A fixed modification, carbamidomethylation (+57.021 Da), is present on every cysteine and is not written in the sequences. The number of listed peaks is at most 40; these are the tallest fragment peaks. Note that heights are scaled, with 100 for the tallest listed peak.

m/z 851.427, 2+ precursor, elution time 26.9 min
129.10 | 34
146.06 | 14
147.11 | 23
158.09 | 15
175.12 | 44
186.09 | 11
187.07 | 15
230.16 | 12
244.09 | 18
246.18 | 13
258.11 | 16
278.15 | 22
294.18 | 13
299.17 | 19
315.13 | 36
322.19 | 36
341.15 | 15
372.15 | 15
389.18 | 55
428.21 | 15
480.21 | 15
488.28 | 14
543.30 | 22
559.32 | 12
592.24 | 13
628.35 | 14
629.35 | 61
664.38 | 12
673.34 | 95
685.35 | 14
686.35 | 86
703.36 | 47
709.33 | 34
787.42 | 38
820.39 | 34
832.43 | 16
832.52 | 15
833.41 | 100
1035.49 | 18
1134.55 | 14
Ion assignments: 129.10 y1-H2O | 147.11 y1 | 244.09 b2 | 278.15 y2 | 341.15 b3 | 480.21 y4 | 820.39 y8 | 1035.49 y10 | 1134.55 y11
Best hit: NEPVKVNTPGSVSDMK
Confidence: 0.90
Alternatives: nothing close
PTMs: none
Elemental formula: C71H120N20O26S
Matched intensity: 17%
Cleavages seen: 8 of 15
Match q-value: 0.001
Order not fixed by the main ion series: N1-E2, V4-K5, N7-T8, P9-V12, S13-D14

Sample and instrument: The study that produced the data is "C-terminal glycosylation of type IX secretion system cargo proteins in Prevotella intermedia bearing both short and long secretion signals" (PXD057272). The biological source of the sample is Prevotella intermedia ATCC 25611 = DSM 20706. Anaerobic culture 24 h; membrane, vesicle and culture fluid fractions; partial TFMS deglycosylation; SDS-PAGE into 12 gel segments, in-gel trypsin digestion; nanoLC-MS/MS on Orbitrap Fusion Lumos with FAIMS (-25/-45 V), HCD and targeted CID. Protease: trypsin. Which instrument? Orbitrap Fusion Lumos.